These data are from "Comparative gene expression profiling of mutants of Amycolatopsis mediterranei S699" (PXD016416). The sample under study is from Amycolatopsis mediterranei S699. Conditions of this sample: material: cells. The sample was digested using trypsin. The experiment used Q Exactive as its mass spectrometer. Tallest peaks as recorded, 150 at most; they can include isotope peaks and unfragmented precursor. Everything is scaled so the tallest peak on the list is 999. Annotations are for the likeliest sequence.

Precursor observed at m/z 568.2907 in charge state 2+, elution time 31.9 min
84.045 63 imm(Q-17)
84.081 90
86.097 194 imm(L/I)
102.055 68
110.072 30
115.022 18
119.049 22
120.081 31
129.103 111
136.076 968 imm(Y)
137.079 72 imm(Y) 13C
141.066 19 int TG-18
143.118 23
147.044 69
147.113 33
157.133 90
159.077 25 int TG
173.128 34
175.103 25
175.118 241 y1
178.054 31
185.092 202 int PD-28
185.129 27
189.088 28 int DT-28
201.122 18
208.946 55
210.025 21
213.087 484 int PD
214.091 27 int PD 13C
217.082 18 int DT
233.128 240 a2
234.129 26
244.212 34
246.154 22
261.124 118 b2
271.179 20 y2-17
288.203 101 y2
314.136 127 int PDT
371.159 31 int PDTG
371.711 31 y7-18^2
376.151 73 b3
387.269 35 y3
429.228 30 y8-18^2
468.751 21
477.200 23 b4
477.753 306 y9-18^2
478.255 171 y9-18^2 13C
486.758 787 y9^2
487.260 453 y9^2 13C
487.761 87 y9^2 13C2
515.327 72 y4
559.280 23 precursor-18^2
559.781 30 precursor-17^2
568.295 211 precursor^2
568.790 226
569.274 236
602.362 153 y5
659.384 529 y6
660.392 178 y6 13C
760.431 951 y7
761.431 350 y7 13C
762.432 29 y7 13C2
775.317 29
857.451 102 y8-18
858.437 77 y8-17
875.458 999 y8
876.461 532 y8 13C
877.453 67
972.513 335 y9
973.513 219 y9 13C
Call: YPDTGSQVLR
Posterior probability: 99%
Molecular formula: C49H78N14O17 | Mass error: -0.1 ppm | Share of listed intensity explained: 87% | Bond coverage: 9 of 9 | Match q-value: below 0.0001 | Taxon: Amycolatopsis mediterranei | Measured neutral mass: 1134.567 Da | Residues the ladder does not order: none